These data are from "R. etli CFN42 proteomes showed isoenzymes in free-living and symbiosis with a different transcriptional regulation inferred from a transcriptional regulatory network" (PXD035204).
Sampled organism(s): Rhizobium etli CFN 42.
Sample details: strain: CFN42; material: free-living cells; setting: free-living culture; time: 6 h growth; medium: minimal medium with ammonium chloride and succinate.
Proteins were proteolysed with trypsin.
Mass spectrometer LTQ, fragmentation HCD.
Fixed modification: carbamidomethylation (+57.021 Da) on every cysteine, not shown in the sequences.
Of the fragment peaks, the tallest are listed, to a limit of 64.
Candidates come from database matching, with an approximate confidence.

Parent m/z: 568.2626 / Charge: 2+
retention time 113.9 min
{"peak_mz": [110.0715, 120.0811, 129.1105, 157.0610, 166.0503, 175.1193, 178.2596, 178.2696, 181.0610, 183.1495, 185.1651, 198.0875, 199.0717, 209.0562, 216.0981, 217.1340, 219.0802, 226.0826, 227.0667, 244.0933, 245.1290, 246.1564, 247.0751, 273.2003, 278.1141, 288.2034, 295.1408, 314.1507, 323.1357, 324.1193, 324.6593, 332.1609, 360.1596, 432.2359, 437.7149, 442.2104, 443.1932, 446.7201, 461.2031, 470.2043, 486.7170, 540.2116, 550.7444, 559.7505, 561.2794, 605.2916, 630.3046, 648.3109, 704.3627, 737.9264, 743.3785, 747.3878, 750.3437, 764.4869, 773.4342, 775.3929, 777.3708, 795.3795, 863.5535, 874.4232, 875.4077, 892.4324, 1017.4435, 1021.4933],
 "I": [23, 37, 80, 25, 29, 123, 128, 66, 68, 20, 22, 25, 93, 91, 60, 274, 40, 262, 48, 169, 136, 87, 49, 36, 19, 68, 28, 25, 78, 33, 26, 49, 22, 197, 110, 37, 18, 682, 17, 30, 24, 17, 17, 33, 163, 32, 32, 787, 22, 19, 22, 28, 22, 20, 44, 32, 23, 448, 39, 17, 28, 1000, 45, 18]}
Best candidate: ENPFSEWAR
Confidence: very strong
PTMs: none
Molecular formula: C51H70N14O16
Bonds covered: 7 of 8
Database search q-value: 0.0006
Source protein: Outer membrane protein assembly factor BamD (bamD, Q2K6D0)
Peak annotations: {"120.0811": "immonium F", "175.1193": "y1+", "216.0981": "a2+", "217.1340": "int(PF-CO)", "226.0826": "b2-H2O+", "227.0667": "b2-NH3+", "244.0933": "b2+", "245.1290": "int(PF)", "246.1564": "y2+", "314.1507": "int(PFS-H2O)", "323.1357": "b3-H2O+", "324.1193": "b3-NH3+", "324.6593": "y5++", "332.1609": "int(PFS)", "432.2359": "y3+", "437.7149": "y7-H2O++", "446.7201": "y7++", "461.2031": "int(PFSE)", "470.2043": "b4-H2O+", "559.7505": "prec-NH3++", "561.2794": "y4+", "630.3046": "y5-H2O+", "648.3109": "y5+", "777.3708": "y6-H2O+", "795.3795": "y6+", "874.4232": "y7-H2O+", "875.4077": "y7-NH3+", "892.4324": "y7+"}